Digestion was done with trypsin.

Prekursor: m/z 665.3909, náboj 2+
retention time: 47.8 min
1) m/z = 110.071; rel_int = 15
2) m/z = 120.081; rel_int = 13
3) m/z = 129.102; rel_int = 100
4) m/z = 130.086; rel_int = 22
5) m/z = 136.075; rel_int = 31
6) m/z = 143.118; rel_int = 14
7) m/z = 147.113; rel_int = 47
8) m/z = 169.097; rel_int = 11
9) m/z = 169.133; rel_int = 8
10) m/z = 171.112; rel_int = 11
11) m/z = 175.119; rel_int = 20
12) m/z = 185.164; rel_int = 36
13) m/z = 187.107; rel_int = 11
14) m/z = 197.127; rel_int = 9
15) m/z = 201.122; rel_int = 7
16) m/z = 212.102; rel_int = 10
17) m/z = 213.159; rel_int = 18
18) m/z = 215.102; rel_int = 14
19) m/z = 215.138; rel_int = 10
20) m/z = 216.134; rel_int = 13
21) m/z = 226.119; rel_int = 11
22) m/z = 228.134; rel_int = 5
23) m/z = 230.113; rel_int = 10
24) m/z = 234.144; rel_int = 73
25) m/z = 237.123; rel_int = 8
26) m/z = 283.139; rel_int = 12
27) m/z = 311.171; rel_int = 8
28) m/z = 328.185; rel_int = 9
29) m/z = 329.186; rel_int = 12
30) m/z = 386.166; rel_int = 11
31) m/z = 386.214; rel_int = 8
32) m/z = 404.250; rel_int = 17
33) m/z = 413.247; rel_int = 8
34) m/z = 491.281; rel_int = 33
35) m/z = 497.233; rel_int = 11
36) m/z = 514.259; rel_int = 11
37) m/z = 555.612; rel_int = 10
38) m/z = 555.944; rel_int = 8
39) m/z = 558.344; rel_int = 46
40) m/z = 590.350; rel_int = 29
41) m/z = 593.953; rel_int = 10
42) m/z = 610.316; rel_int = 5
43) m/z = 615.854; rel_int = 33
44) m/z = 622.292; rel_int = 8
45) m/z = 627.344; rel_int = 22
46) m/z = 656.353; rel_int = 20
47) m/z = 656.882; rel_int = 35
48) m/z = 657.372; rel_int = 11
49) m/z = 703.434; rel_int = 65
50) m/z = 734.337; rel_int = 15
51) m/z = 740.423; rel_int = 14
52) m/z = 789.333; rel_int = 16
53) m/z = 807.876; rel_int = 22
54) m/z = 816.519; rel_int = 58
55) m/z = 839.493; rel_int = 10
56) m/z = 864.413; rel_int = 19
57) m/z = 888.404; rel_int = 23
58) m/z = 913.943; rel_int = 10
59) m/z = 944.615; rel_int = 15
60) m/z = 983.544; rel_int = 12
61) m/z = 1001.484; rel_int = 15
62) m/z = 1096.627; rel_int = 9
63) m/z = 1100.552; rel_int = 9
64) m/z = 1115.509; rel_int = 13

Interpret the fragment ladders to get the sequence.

The 2+ precursor at m/z 665.3909 corresponds to a neutral mass of 1328.767 Da.

The y ladder begins at 19.018 (water plus a proton) and is read from the C-terminus:
y1 147.113: +128.095 = K
y2 234.144: +87.031 = S
y4 404.250: +170.106 = a gap (could be A + V, or G + L/I, in either order)
y5 491.281: +87.031 = S
y6 590.350: +99.069 = V
y7 703.434: +113.084 = L/I
y8 816.519: +113.085 = L/I
y9 944.615: +128.096 = K
The gap from the last y ion to the whole peptide (MH+) is 385.16, which corresponds to unidentified residues

b series from the N-terminal end, starting value H+ (1.007):
b2 215.102: +214.095 = a gap (could be D + V, in either order)
b4 386.166: +171.064 = a gap (could be G + N, in either order)
b5 514.259: +128.093 = K
b6 627.344: +113.085 = L/I
b7 740.423: +113.079 = L/I
b8 839.493: +99.070 = V
b10 983.544: +144.051 = a gap (could be G + S, in either order)
b11 1096.627: +113.083 = L/I
Difference between MH+ less water and the last b ion: 215.14 = a gap (could be K + S, in either order)

The complement of y 404.250 lies 57.01 from b 983.544: G

What the steps support is [214.095 Da][171.064 Da]KLLVSGLSK; they leave the rest open. Mass does not tell L from I, so L stands for either.

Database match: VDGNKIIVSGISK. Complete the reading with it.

214.095 Da is VD, whose residues add up to 214.095.
171.064 Da is GN, whose residues add up to 171.064.
The whole peptide comes to 1328.766 Da, against 1328.767 measured.

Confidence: 99%
Annotated peaks: y1 = 147.113, y2 = 234.144, y4 = 404.250, y5 = 491.281, y6 = 590.350, y7 = 703.434, y8 = 816.519, y9 = 944.615, y11++ = 558.344, y12++ = 615.854, b2 = 215.102, b4 = 386.166, b5 = 514.259, b6 = 627.344, b7 = 740.423, b8 = 839.493, b10 = 983.544, b11 = 1096.627, y1-H2O = 129.102, y1-NH3 = 130.086, y2-H2O = 216.134, b5-NH3 = 497.233, b6-NH3 = 610.316, a2 = 187.107, prec-NH3++ = 656.882, int. GI-CO = 143.118, int. GI = 171.112, int. IV-CO = 185.164, int. IS = 201.122, int. IV = 213.159, int. GNKI = 413.247